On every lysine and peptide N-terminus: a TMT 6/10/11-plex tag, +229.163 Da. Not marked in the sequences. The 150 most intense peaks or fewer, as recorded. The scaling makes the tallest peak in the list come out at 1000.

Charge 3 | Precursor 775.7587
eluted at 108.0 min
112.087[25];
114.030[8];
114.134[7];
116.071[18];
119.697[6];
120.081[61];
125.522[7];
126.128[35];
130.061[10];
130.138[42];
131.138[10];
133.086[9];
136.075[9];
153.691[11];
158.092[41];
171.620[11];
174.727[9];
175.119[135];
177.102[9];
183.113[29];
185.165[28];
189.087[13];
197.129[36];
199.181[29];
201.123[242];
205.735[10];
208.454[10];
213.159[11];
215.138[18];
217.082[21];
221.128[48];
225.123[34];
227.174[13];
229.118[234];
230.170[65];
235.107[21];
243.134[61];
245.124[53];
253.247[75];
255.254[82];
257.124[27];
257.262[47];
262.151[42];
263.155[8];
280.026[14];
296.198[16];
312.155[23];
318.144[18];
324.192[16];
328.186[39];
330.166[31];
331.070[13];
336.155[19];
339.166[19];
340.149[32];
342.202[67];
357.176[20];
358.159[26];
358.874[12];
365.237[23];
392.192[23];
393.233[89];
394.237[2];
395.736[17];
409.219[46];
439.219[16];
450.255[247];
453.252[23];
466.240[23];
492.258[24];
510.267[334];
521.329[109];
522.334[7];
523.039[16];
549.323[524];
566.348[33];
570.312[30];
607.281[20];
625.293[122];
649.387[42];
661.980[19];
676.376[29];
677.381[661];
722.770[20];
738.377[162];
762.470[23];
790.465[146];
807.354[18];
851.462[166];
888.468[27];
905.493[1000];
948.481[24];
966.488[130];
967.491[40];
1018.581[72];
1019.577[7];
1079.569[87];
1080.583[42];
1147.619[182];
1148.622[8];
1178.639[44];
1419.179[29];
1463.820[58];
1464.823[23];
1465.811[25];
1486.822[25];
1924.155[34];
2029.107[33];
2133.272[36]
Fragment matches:
- 905.49: b6
- 677.38: b4
- 549.32: b3
- 510.27: y4
- 450.26: b2
- 201.12: int ID-CO
- 229.12: int ID
- 1147.62: b8
- 851.46: y7
- 738.38: y6
- 790.47: b5
- 175.12: y1
- 966.49: y8
- 625.29: y5
- 521.33: a3
- 393.23: b1
- 1079.57: y9
- 1018.58: b7
- 342.20: int IDI
- 230.17: whole tag
- 243.13: int IE
- 120.08: F immonium
- 245.12: y2-NH3
- 409.22: y3
- 1178.64: y10
- 262.15: y2
- 649.39: a4
- 130.14: reporter
- 158.09: y1-NH3
- 967.49: y8 isotope
- 328.19: int VLD
- 126.13: reporter
- 225.12: int IE-H2O
- 340.15: int DIE-H2O
- 330.17: int LDT
- 199.18: int LL-CO
- 185.17: int VL-CO
- 888.47: b6-NH3
- 358.16: int DIE
- 112.09: R-NH3 immonium
- 492.26: y4-H2O
- 948.48: y8-H2O
- 762.47: a5
- 392.19: y3-NH3
- 312.16: int LDT-H2O
- 365.24: a1
- 217.08: int DT
- 235.11: int FS
- 357.18: int QID
- 607.28: y5-H2O
- 336.16: int TFS
- 215.14: int IE-CO
- 318.14: int TFS-H2O
- 189.09: int DT-CO
- 227.17: int LL
- 213.16: int VL
- 131.14: reporter
- 136.08: Y immonium
- 1148.62: b8 isotope
- 263.16: y2 isotope
- 1019.58: b7 isotope
- 522.33: a3 isotope
- 394.24: b1 isotope
Proposed sequence: YGVQIDIEVLDLLDTFSR
Assignment confidence: confident
Modified residues: only the fixed ones
Elemental formula: C103[13C]4H170N23[15N]O33
Calculated mass: 2324.2467 Da
Error: +3.3 ppm
Intensity explained: 84%
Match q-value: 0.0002
Precursor neutral mass: 2324.254 Da
Order not fixed by the main ion series: none

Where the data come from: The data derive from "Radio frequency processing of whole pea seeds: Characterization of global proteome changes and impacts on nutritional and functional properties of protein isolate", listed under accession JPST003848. This sample is of Lathyrus oleraceus subsp. oleraceus origin. The sample: material: seed protein isolate. Digestion protease: trypsin. The experiment used Q Exactive as its mass spectrometer.